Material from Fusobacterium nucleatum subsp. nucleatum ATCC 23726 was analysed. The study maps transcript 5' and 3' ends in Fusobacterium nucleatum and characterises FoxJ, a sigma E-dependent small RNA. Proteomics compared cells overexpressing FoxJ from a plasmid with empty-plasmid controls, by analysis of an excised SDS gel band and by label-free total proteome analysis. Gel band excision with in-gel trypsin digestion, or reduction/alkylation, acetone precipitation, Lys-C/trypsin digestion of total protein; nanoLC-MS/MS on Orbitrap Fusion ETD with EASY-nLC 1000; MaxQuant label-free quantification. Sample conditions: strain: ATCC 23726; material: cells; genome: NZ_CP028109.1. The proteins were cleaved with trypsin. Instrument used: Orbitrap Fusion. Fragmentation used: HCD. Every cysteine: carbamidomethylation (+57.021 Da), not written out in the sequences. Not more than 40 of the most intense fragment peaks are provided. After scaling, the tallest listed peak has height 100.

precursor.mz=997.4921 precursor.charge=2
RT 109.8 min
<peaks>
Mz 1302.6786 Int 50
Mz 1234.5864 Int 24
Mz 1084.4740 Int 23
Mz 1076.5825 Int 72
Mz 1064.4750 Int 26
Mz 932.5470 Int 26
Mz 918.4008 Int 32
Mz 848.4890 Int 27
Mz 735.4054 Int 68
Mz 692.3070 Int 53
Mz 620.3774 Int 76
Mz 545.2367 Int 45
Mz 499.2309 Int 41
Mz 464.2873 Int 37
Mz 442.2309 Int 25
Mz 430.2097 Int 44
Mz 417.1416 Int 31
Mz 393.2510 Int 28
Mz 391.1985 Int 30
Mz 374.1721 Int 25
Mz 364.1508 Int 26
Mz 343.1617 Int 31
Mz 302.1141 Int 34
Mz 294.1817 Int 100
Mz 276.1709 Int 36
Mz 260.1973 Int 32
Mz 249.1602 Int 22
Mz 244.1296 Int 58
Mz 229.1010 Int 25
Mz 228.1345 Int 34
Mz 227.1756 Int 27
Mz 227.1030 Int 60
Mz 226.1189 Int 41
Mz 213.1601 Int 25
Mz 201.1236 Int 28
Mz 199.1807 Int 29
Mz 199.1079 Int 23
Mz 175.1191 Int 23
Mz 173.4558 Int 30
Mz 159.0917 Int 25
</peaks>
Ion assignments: 294.1817 = y2 | 393.2510 = y3 | 464.2873 = y4 | 620.3774 = y6 | 735.4054 = y7 | 848.4890 = y8 | 1076.5825 = y10 | 1302.6786 = y12 | 244.1296 = b2 | 430.2097 = b3 | 545.2367 = b4 | 692.3070 = b5 | 918.4008 = b7 | 276.1709 = y2-H2O | 226.1189 = b2-H2O | 227.1030 = b2-NH3 | 228.1345 = int(GVA) | 229.1010 = int(PM) | 302.1141 = int(DW) | 343.1617 = int(N(deam)GVA) | 374.1721 = int(FPE) | 417.1416 = int(DWD) | 159.0917 = imm(W)
Rank 1: KDWDFPEPMLN(deam)GVAVFK
Certainty: confident, 98%
Not ruled out: nothing close
PTMs: deamidation on N11
Mass error: +2.1 ppm
Intensity explained: 69%
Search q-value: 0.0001
Protein: MFS transporter (HMPREF0397_1482, D5RE47)
Position in protein: 130-146
Measured neutral mass: 1992.970 Da